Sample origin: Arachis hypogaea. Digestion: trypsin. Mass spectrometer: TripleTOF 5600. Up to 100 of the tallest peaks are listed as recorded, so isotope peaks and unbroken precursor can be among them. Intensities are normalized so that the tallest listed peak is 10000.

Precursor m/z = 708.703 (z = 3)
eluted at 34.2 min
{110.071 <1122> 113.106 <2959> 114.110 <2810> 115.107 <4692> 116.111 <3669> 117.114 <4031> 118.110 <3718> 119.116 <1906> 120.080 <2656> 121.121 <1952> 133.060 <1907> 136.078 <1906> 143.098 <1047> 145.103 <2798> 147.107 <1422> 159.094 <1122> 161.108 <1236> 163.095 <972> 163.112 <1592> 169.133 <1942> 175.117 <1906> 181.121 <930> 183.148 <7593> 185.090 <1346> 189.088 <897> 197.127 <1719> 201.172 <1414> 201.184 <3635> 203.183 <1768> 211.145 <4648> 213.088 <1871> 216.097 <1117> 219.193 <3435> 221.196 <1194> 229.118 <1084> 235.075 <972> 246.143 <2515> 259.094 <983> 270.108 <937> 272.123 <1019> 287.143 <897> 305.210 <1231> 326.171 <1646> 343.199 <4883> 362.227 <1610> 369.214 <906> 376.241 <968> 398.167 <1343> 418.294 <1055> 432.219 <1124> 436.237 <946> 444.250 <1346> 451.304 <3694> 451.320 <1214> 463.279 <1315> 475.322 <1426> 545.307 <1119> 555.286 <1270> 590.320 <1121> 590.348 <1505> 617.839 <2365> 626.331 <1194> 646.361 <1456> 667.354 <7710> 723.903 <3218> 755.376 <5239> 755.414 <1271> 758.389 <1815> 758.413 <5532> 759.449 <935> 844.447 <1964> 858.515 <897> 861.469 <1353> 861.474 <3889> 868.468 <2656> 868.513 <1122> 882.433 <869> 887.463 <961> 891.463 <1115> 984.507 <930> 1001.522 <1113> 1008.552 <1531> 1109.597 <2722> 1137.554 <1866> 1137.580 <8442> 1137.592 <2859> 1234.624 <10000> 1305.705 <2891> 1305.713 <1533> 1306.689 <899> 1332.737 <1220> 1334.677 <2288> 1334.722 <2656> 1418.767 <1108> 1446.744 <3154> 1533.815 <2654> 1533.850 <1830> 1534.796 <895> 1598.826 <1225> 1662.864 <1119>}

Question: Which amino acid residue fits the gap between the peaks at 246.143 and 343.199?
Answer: A difference of 97.056 is observed; it matches proline (P), residue mass 97.053.

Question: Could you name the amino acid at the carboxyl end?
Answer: It is asparagine (N).

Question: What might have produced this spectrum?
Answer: [iTRAQ8plex]-GIDRDFEPVLSM[Oxidation]TPLN
Certainty: 99%
Not ruled out: none found

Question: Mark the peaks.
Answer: 113.106 reporter | 114.110 reporter | 115.107 reporter | 116.111 reporter | 117.114 reporter | 118.110 reporter | 119.116 reporter | 121.121 reporter | 133.060 y1 | 229.118 y2-NH3 | 246.143 y2 | 326.171 y3-NH3 | 343.199 y3 | 362.227 b1 | 444.250 y4 | 475.322 b2 | 590.348 b3 | 667.354 b9(2+) | 723.903 b10(2+) | 758.413 b11-H2O(2+) | 844.447 b5-NH3 | 861.474 b5 | 891.463 b13(2+) | 1008.552 b6 | 1109.597 a7 | 1137.580 b7 | 1234.624 b8 | 1533.815 b11 | 1662.864 b12-H2O

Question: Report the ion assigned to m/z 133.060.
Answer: m/z 133.060, ion y1, the last residue (N), charge 1+.

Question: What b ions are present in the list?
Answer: b1, b2, b3, b5, b6, b7, b8, b9, b10, b11 and b13.